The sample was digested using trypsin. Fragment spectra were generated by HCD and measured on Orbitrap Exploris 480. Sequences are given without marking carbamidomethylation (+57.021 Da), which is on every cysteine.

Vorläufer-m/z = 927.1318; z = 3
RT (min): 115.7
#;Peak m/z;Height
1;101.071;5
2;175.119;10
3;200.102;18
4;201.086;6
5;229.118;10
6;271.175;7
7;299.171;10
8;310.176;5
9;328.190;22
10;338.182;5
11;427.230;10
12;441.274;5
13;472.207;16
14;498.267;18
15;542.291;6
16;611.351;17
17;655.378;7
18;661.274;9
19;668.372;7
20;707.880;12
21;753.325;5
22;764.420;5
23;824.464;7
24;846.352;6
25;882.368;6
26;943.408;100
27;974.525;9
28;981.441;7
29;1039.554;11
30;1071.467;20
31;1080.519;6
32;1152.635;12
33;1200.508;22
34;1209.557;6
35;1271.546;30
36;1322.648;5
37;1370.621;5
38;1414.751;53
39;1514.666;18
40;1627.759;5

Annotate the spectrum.
175.119 [y1+], 338.182 [y2+], 661.274 [y4+], 846.352 [y6+], 943.408 [y7+], 472.207 [y7++], 1071.467 [y8+], 1200.508 [y9+], 1271.546 [y10+], 1370.621 [y11+], 1514.666 [y13+], 1627.759 [y14+], 200.102 [b3+], 299.171 [b4+], 427.230 [b6+], 498.267 [b7+], 611.351 [b8+], 668.372 [b9+], 824.464 [b11+], 1039.554 [b14+], 1152.635 [b15+], 101.071 [a2+], 271.175 [a4+], 201.086 [AE internal]

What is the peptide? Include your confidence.
GAAVGAAIGGVSGALIGSVAEQPGQCYYR (almost certain, 99%)
Probable second peptide in the scan: TAETELEVVEGMQFDR, 2+, precursor 927.43. Ions: 981.441 [y8+], 1080.519 [y9+], 1209.557 [y10+], 1322.648 [y11+]